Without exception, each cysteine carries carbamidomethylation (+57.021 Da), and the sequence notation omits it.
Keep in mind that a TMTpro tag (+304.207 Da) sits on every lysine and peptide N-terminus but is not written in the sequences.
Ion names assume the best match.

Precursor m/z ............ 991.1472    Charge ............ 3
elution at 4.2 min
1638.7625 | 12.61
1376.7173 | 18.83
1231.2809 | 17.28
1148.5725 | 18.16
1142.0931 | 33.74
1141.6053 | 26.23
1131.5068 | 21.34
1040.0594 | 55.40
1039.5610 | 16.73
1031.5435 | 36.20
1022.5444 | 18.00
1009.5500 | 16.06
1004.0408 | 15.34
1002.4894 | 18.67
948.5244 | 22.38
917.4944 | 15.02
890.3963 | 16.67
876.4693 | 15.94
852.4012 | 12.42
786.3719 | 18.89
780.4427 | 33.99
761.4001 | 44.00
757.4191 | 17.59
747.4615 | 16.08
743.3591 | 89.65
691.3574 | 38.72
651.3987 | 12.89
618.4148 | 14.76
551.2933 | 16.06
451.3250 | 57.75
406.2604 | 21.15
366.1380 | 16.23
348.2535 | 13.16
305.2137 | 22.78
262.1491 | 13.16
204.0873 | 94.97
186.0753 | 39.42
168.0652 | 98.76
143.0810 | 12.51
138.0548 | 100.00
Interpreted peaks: HexNAc fragment oxonium = 138.0548, HexNAc-2H2O oxonium = 168.0652, HexNAc-H2O oxonium = 186.0753, HexNAc oxonium = 204.0873, cleaved tag = 305.2137, HexHexNAc oxonium = 366.1380, b(1) = 406.2604, y(1) = 451.3250, b(3) = 618.4148, y(3) = 651.3987, b(4) = 747.4615, Y1+++ = 761.4001, y(4) = 780.4427, b(6) = 948.5244, Y0++ = 1040.0594, Y1++ = 1141.6053
Top candidate: TVLEN[Glycan:HexNAc2Hex3]STSYEEAK
Reliability: 90%
Mods: an N-glycan of composition HexNAc2Hex3 on N5; Formula: C112[13C]14H205N19[15N]4O57; Monoisotopic mass: 2970.4201 Da; Mass error: -0.1 ppm; Explained intensity: 56%; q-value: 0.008; Protein: Acid ceramidase (ASAH1, Q13510); Taxon: Homo sapiens; Precursor neutral mass: 2970.420 Da

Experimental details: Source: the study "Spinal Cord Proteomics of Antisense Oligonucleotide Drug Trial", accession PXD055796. Taxon: Homo sapiens. Urea lysis, LysC/trypsin digestion, HLB desalting, TMT labelling with a pooled internal standard per batch, high-pH reversed-phase offline fractionation, nano C18 180-min gradient, data-dependent HCD MS/MS on Orbitrap Astral. Recorded for this sample: run type: fraction series; material: spinal cord tissue; extract: high-pH reversed-phase peptide fraction; fraction: 55. The protease here was trypsin. MS instrument: Orbitrap Astral | fragmentation: HCD.